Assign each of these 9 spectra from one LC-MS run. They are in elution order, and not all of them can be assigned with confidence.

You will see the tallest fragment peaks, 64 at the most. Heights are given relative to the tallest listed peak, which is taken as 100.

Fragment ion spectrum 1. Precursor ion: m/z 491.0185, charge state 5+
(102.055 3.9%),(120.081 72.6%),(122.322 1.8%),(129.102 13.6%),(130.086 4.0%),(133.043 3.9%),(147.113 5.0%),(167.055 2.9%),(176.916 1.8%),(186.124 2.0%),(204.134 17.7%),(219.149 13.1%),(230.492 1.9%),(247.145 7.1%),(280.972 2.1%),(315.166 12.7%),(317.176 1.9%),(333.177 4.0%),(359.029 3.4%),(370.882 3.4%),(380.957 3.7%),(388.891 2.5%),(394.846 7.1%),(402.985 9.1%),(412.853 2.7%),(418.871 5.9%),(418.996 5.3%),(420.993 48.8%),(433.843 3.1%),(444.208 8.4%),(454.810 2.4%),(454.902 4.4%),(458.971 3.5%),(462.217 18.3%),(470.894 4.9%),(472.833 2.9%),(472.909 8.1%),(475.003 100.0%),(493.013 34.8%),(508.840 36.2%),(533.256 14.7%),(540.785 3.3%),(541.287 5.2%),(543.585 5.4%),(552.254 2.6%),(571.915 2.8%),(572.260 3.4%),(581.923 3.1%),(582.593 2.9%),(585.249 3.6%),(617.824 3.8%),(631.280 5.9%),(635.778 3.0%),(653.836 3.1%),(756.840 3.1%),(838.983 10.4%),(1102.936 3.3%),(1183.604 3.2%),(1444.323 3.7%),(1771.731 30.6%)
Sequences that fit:
#1 FVEKC[+57.0215]C[+57.0215]KADDKETC[+57.0215]FAEEGK (90%)
Matched intensity: 38%; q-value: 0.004; Species: Homo sapiens
Fragment ions:
m/z 120.081: imm. F
m/z 1771.731: b14+
m/z 462.217: y4+
m/z 204.134: y2+
m/z 533.256: y5+
m/z 129.102: y1-H2O+
m/z 219.149: a2+
m/z 315.166: y3-H2O+
m/z 444.208: y4-H2O+
m/z 247.145: b2+
m/z 147.113: y1+
m/z 333.177: y3+
m/z 130.086: y1-NH3+
m/z 133.043: imm. C(cam)
m/z 102.055: imm. E
m/z 186.124: y2-H2O+

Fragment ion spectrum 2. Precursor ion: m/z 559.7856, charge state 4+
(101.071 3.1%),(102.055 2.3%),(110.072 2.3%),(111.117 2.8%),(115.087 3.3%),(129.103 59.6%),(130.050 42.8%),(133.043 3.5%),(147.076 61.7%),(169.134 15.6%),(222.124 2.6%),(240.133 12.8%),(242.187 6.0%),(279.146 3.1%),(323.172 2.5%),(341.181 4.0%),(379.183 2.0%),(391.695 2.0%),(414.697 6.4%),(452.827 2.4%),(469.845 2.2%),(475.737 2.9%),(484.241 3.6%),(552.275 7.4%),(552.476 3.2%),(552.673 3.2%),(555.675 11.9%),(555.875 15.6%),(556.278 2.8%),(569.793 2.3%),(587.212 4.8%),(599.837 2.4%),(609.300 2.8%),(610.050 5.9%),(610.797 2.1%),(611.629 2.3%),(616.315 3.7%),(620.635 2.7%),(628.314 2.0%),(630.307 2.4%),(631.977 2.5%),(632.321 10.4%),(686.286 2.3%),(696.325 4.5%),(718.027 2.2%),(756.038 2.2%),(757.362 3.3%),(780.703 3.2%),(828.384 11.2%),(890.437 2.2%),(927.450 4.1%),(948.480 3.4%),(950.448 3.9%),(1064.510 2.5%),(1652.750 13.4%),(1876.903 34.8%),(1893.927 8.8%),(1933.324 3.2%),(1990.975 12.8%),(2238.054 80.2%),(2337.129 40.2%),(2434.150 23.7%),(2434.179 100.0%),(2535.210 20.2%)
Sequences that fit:
#1 KLPEC[+57.0215]EAVC[+57.0215]GKPKNPANPVQ (90%)
Matched intensity: 30%; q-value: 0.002
Fragment ions:
m/z 147.076: y1+
m/z 130.050: y1-NH3+
m/z 1876.903: b17-NH3+
m/z 1990.975: b18+
m/z 828.384: b7+
m/z 1893.927: b17+
m/z 414.697: b7++
m/z 242.187: b2+
m/z 587.212: int(PEC[+57.0215]EA)
m/z 927.450: b8+
m/z 133.043: imm. C(cam)
m/z 757.362: b6+
m/z 101.071: imm. Q
m/z 631.977: b17+++
m/z 102.055: imm. E
m/z 890.437: b16++
m/z 628.314: b5+
m/z 379.183: b6++

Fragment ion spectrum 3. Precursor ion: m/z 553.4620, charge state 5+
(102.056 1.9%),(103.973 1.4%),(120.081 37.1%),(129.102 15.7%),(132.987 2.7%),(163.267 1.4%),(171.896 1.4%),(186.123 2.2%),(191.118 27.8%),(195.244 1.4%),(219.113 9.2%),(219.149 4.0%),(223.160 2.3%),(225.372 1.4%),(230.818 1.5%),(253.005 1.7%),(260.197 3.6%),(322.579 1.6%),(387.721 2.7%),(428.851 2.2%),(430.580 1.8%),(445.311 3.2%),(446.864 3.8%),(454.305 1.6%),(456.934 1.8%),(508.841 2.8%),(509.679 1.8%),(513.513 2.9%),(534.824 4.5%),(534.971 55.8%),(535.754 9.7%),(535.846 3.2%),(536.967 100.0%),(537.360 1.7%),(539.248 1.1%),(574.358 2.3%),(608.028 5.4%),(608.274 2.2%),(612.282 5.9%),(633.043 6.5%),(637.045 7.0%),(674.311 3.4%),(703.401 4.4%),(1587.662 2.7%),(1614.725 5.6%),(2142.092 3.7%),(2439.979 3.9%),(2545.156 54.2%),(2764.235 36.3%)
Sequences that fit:
#1 AFVEKC[+57.0215]C[+57.0215]KADDKETC[+57.0215]FAEEGKKL (90%)
Matched intensity: 32%; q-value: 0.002; Species: Homo sapiens
Fragment ions:
m/z 2545.156: y21+
m/z 120.081: imm. F
m/z 191.118: a2+
m/z 219.113: b2+
m/z 703.401: y6+
m/z 260.197: y2+
m/z 445.311: y4+
m/z 387.721: y7++
m/z 223.160: y4++
m/z 574.358: y5+
m/z 102.056: imm. E
m/z 539.248: b9-NH3++

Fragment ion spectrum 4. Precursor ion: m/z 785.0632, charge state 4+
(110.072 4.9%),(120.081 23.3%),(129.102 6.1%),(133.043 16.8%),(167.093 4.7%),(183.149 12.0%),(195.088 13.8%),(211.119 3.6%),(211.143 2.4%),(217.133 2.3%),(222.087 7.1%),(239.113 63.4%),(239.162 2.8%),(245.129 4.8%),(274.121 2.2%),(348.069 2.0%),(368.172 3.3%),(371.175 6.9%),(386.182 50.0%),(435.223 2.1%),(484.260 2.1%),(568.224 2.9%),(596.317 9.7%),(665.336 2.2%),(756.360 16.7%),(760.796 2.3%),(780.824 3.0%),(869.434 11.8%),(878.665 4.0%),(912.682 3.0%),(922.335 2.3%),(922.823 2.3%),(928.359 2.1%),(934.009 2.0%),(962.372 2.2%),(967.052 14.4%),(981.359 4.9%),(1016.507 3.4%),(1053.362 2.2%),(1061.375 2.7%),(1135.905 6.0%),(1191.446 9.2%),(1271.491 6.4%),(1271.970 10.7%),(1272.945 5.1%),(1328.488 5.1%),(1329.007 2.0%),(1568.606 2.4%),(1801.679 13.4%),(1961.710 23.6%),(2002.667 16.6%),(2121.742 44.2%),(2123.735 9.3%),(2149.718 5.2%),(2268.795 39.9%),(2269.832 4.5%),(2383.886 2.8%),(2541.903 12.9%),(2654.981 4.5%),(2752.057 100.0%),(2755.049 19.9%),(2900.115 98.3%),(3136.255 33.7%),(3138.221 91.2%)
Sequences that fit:
#1 THFPIC[+57.0215]IFC[+57.0215]C[+57.0215]GC[+57.0215]C[+57.0215]HRSKC[+57.0215]GMC[+57.0215]C[+57.0215]KT (90%)
Matched intensity: 57%; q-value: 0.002; Species: Homo sapiens
Fragment ions:
m/z 2752.057: y21+
m/z 239.113: b2+
m/z 386.182: b3+
m/z 2121.742: y16+
m/z 2268.795: y17+
m/z 1961.710: y15+
m/z 120.081: imm. F
m/z 133.043: imm. C(cam)
m/z 756.360: b6+
m/z 967.052: y22+++
m/z 1801.679: y14+
m/z 2541.903: y19+
m/z 183.149: int(PI-CO)
m/z 869.434: b7+
m/z 596.317: b5+
m/z 1191.446: y18++
m/z 371.175: int(PIC[+57.0215])
m/z 981.359: y15++
m/z 110.072: imm. H
m/z 245.129: int(FP)
m/z 2654.981: y20+
m/z 211.119: a2+
m/z 1016.507: b8+
m/z 368.172: b3-H2O+
m/z 568.224: y4+
m/z 1061.375: y16++
m/z 211.143: int(PI)
m/z 217.133: int(FP-CO)
m/z 274.121: int(IC[+57.0215])
m/z 484.260: int(PIC[+57.0215]I)
m/z 435.223: b7++

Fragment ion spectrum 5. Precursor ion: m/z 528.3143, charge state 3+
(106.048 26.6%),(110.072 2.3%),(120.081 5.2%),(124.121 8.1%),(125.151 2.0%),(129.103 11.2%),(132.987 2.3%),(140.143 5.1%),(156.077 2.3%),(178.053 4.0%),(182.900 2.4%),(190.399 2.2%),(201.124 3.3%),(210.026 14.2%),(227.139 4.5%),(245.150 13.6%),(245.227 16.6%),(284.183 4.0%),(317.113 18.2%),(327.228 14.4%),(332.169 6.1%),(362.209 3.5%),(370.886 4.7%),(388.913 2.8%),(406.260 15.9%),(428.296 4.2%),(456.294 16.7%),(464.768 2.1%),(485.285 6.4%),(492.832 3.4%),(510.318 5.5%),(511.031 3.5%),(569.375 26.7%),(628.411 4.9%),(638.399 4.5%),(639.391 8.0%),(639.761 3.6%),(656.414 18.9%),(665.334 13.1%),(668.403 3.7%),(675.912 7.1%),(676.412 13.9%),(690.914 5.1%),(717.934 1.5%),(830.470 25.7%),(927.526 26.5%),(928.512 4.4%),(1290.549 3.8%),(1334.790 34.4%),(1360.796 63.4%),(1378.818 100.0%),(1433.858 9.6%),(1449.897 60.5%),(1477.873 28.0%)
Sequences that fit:
#1 RSLVISPPVRTATVS (99%)
Matched intensity: 59%; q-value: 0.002; Species: Homo sapiens
Fragment ions:
m/z 1378.818: b13+
m/z 1360.796: b13-H2O+
m/z 1449.897: a14+
m/z 1477.873: b14+
m/z 569.375: b5+
m/z 106.048: y1+
m/z 927.526: y9+
m/z 830.470: y8+
m/z 656.414: b6+
m/z 456.294: b4+
m/z 639.391: b12++
m/z 628.411: a6+
m/z 638.399: b6-H2O+
m/z 428.296: a4+
m/z 201.124: int(SL)

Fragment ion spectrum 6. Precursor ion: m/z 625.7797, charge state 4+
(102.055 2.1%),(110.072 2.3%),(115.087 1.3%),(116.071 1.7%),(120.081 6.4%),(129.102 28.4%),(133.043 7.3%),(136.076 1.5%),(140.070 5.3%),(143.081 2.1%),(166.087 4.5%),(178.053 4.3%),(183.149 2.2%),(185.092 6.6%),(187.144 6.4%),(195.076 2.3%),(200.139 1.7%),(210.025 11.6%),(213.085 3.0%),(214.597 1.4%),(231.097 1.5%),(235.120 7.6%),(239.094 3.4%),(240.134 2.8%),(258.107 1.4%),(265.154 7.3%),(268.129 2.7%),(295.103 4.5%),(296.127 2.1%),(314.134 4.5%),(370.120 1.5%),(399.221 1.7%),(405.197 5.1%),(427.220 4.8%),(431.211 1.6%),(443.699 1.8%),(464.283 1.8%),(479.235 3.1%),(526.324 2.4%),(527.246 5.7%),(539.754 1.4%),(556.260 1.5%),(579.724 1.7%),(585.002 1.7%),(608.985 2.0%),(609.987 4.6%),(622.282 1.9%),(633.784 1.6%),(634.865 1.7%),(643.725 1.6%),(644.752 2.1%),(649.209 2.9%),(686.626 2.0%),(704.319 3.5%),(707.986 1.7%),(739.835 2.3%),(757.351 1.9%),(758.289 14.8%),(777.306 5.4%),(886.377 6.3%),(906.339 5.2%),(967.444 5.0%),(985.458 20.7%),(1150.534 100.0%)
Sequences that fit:
#1 ETTLEKC[+57.0215]C[+57.0215]AAADPHEC[+57.0215]YAKVF (90%)
Matched intensity: 53%; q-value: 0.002; Species: Homo sapiens
Fragment ions:
m/z 1150.534: y9+
m/z 758.289: int(PHEC[+57.0215]YA)
m/z 235.120: int(PH)
m/z 133.043: imm. C(cam)
m/z 265.154: y2+
m/z 120.081: imm. F
m/z 527.246: y8++
m/z 427.220: b4-H2O+
m/z 166.087: y1+
m/z 314.134: b3-H2O+
m/z 704.319: y12++
m/z 213.085: b2-H2O+
m/z 739.835: y13++
m/z 110.072: imm. H
m/z 143.081: int(AA)
m/z 102.055: a1+
m/z 757.351: y19+++
m/z 464.283: y4+
m/z 200.139: int(AK)
m/z 136.076: imm. Y
m/z 556.260: b5-H2O+
m/z 231.097: b2+
m/z 258.107: int(AAD)
m/z 115.087: int(AA-CO)

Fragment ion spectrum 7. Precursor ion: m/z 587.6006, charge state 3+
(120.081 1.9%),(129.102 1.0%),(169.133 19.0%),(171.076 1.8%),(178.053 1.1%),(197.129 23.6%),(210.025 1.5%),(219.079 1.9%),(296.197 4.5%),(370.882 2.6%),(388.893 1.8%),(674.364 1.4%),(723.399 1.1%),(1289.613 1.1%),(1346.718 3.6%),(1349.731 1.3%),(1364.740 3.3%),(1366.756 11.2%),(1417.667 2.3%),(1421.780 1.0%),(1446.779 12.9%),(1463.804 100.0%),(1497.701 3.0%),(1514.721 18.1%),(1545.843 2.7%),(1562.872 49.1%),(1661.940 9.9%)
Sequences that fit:
#1 DMPQMRMELERPGGN (60%)
Fragment ions:
m/z 1514.721: b12+
m/z 1497.701: y13-NH3+
m/z 1417.667: b11+
m/z 219.079: a2+
m/z 1289.613: y11+

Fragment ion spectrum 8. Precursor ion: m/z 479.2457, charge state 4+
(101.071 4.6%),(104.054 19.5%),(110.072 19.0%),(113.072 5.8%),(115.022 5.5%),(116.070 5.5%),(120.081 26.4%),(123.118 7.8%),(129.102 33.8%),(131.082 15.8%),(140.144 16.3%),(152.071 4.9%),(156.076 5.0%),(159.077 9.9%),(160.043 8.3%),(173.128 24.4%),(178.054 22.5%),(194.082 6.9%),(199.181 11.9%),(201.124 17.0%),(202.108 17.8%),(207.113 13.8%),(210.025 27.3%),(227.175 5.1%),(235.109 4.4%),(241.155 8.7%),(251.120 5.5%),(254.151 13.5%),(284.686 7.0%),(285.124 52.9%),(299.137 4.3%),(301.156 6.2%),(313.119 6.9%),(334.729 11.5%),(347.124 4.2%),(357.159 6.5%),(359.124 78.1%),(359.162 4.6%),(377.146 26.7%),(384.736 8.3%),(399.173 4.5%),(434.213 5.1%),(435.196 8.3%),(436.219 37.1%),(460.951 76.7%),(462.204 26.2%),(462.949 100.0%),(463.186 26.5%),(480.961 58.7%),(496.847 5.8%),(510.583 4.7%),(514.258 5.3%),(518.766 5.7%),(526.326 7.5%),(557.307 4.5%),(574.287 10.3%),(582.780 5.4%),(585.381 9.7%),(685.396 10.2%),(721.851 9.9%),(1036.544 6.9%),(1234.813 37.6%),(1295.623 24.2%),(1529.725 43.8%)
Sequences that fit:
#1 ASLLSFMQGYMKHATKT (90%)
Matched intensity: 20%; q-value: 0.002; Species: Homo sapiens
Fragment ions:
m/z 1529.725: y13+
m/z 120.081: imm. F
m/z 1295.623: y11+
m/z 104.054: imm. M
m/z 110.072: imm. H
m/z 131.082: a2+
m/z 254.151: b3-H2O+
m/z 574.287: y10-NH3++
m/z 685.396: y6+
m/z 721.851: y12++
m/z 159.077: b2+
m/z 518.766: y9++
m/z 116.070: y2-NH3++
m/z 510.583: y13+++
m/z 101.071: imm. Q
m/z 557.307: y5+

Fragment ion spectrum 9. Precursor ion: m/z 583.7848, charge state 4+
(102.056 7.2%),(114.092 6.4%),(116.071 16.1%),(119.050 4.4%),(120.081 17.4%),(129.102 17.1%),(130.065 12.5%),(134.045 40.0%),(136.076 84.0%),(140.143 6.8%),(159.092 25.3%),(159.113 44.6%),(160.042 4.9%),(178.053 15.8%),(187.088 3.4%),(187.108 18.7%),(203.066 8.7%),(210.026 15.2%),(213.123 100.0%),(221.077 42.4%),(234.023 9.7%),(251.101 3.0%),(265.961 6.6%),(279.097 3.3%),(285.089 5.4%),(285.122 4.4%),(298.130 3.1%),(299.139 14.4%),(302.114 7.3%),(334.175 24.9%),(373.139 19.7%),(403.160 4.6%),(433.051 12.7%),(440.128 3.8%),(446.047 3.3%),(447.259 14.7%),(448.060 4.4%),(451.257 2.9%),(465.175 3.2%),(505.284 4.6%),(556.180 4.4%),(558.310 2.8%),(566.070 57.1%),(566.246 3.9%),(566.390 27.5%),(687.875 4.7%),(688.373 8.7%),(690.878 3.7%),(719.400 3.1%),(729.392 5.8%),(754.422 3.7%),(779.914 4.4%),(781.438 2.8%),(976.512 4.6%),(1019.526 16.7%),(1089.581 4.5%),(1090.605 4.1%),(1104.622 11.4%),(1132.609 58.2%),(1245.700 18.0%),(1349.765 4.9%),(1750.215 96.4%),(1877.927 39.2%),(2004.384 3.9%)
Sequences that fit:
#1 KEKHYYIGIIETTWDYASD (90%)
Matched intensity: 40%; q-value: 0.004; Species: Homo sapiens
Fragment ions:
m/z 136.076: imm. Y
m/z 1132.609: b9+
m/z 221.077: y2+
m/z 134.045: y1+
m/z 1877.927: b15+
m/z 159.092: imm. W
m/z 334.175: int(YIG)
m/z 1245.700: b10+
m/z 1019.526: b8+
m/z 447.259: int(YIGI)
m/z 1104.622: a9+
m/z 203.066: y2-H2O+
m/z 102.056: imm. E
m/z 729.392: b12-H2O++
m/z 687.875: b11++
m/z 505.284: b4-H2O+
m/z 403.160: int(TWD)
m/z 779.914: b13-H2O++
m/z 465.175: int(WDY)

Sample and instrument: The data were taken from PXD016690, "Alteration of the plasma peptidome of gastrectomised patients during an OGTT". Species sampled: Homo sapiens. Sample conditions: material: blood plasma; extract: acetonitrile precipitation and HLB solid-phase extraction (peptides). These are peptides measured without any protease digest. Source instrument: Q Exactive.